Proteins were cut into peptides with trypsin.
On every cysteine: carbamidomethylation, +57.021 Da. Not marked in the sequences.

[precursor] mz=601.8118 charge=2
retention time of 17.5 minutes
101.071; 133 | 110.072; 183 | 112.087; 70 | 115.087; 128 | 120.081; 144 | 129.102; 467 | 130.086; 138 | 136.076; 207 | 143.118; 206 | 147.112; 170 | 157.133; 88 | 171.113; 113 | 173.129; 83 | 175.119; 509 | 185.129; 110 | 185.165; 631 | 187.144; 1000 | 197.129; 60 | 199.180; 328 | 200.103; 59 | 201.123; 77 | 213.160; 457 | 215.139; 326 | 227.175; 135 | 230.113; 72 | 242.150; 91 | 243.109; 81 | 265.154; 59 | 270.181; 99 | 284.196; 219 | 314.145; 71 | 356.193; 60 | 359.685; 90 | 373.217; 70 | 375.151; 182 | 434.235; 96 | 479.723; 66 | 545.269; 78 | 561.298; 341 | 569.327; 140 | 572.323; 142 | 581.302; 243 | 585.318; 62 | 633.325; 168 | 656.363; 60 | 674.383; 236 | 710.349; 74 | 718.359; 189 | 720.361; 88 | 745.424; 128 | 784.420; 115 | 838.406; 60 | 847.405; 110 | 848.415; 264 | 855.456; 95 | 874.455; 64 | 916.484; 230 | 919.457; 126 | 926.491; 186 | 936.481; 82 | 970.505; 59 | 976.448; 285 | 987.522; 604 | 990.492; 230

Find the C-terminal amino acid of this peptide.
R = arginine.

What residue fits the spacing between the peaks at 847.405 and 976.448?
The distance between the peaks is 129.043, which fits the residue mass of glutamate (E), 129.043.

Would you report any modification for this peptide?
None to report.

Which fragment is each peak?
immonium H = 110.072 | immonium R-NH3 = 112.087 | immonium F = 120.081 | y1 = 175.119 | a2 = 199.180 | b2 = 227.175 | y6++ = 359.685 | y4 = 434.235 | y8-H2O++ = 479.723 | y9++ = 545.269 | y5 = 581.302 | y6 = 718.359 | y7 = 847.405 | y8 = 976.448

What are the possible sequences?
LIEEHFTASR
Probability correct: 99%

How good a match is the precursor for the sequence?
Theoretical m/z 601.8118; mass error -0.1 ppm.

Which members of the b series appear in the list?
b2.